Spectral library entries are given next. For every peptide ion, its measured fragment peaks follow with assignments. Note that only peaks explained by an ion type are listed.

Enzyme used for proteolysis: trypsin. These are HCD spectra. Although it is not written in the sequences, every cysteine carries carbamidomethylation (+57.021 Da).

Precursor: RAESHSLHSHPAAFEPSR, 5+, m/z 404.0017
(359.204 100) [y3]
(120.081 98) [Imm-F]
(175.119 41) [y1]
(571.777 36) [b10++]
(262.151 30) [y2]
(110.072 30) [Imm-H]
(470.237 22) [y4-H2O]
(562.771 22) [b10-H2O++]
(102.056 22) [Imm-E]
(180.106 17) [y3++]
(169.098 14) [PA internal]
(240.134 13) [PAA internal]
(341.194 12) [y3-H2O]
(655.820 10) [b12++]
(503.248 8) [b9++]
(141.102 8) [PA-CO internal]
(158.093 8) [y1-NH3]
(245.125 8) [y2-NH3]
(437.550 8) [b12+++]
(781.397 7) [b7]
(691.339 7) [b13++]
(918.452 7) [b8]
(1005.484 6) [b9]
(342.178 6) [y3-NH3]
(494.241 5) [b9-H2O++]
(987.473 5) [b9-H2O]
(459.732 5) [b8++]
(201.124 5) [SL internal]
ID confidence: 0.99

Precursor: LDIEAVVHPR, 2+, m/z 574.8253
(807.448 100) [y7]
(678.406 97) [y6]
(508.300 56) [y4]
(607.369 49) [y5]
(229.119 40) [b2]
(272.172 39) [y2]
(201.124 36) [a2]
(409.231 31) [y3]
(920.532 26) [y8]
(1035.560 22) [y9]
(243.134 18) [IE internal]
(175.119 14) [y1]
(429.199 12) [DIEA internal]
(215.139 12) [IE-CO internal]
(314.171 11) [IEA internal]
(342.202 10) [b3]
(789.437 9) [y7-H2O]
(358.161 9) [DIE internal]
(110.072 9) [Imm-H]
(542.284 8) [b5]
(255.145 7) [y2-NH3]
(392.204 7) [y3-NH3]
(790.427 6) [y7-NH3]
(404.228 6) [y7++]
(661.380 6) [y6-NH3]
(300.157 6) [EAV internal]
(407.241 5) [AVVH internal]
(339.707 5) [y6++]
(471.245 5) [b4]
(413.240 4) [IEAV internal]
ID confidence: 0.99

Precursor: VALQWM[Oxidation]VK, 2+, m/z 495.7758
(143.118 100) [a2]
(579.296 93) [y4]
(171.113 91) [b2]
(129.103 75) [y1-H2O]
(756.441 57) [y6-CH4SO]
(515.298 54) [y4-CH4SO]
(827.479 42) [y7-CH4SO]
(707.355 40) [y5]
(690.329 37) [y5-NH3]
(820.439 37) [y6]
(147.113 35) [y1]
(393.217 30) [y3]
(159.092 29) [Imm-W]
(130.087 27) [y1-NH3]
(891.476 25) [y7]
(643.355 23) [y5-CH4SO]
ID confidence: 0.99